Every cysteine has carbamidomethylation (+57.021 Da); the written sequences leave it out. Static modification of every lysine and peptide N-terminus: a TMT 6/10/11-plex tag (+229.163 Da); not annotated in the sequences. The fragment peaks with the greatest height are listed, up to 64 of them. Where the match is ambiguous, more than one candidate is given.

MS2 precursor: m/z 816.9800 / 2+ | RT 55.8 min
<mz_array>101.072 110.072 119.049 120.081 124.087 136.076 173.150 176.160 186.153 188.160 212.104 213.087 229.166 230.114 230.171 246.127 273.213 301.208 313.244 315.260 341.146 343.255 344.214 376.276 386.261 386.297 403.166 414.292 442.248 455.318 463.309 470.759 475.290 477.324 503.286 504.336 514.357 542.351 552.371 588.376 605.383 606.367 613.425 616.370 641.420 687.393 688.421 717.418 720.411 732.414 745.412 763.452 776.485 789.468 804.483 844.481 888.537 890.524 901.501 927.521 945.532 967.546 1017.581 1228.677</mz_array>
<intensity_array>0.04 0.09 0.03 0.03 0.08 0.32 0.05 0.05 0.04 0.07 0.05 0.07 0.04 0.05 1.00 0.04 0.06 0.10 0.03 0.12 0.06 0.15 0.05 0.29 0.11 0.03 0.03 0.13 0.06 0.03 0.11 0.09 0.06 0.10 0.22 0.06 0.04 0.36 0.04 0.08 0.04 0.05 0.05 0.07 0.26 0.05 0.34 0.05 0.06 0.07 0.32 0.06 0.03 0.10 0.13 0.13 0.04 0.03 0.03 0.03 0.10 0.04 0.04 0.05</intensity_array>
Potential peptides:
#1 LCIEVTPQSK	confident, 99%
Chemical formula: C66[13C]8H127N15[15N]2O21S
Calculated monoisotopic mass: 1631.9322 Da
Error: +8.1 ppm
Bonds covered: 8 of 9
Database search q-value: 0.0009
Protein: ATP-binding cassette sub-family E member 1 (Abce1, P61222)
Taxon: Mus musculus
Residues whose order the peaks leave open: P7-Q8
Peak assignments: 230.171 cleaved tag, 688.421 y4, 745.412 b4, 376.276 y1, 503.286 b2, 343.255 b1, 844.481 b5, 315.260 a1, 463.309 y2, 945.532 b6, 789.468 y5, 588.376 a3, 616.370 b3, 475.290 a2, 717.418 a4, 1017.581 y7, 101.072 imm(Q), 888.537 y6, 403.166 CIE internal, 927.521 b6-H2O

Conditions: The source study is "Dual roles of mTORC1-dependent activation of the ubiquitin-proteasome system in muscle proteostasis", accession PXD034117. Taxon: Mus musculus. The sample: material: skeletal muscle. Digestion enzyme: trypsin. The instrument in this experiment was Q Exactive HF.